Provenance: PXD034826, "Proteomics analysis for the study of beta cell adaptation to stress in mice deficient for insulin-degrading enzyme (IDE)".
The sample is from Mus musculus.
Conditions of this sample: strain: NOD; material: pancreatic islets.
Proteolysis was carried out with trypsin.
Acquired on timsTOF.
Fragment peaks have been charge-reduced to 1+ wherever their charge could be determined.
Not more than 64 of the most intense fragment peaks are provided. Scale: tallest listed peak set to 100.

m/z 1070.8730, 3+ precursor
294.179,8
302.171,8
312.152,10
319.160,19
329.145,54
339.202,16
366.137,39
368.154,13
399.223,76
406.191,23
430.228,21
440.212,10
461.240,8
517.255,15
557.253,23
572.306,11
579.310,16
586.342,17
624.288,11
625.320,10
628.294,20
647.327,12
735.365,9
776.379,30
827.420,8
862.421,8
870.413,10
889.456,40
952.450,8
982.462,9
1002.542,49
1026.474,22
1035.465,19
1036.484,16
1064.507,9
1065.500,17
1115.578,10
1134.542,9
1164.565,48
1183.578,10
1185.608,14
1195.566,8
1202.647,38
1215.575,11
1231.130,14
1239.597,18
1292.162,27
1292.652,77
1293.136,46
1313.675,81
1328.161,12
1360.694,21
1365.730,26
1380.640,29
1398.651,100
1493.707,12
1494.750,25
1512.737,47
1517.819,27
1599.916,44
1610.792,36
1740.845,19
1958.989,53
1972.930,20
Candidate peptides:
1. [+57.0215]-GVDLDAPGSINGVPLLEVDLDSFEDKPWR (prob. 0.40)
Observed mass: 3209.597 Da
Peak assignments:
  329.145 b3
  557.253 b5
  586.342 y4
  628.294 b6
  1064.507 y8
  1292.162 y23²⁺
  1292.652 y10
  1958.989 y16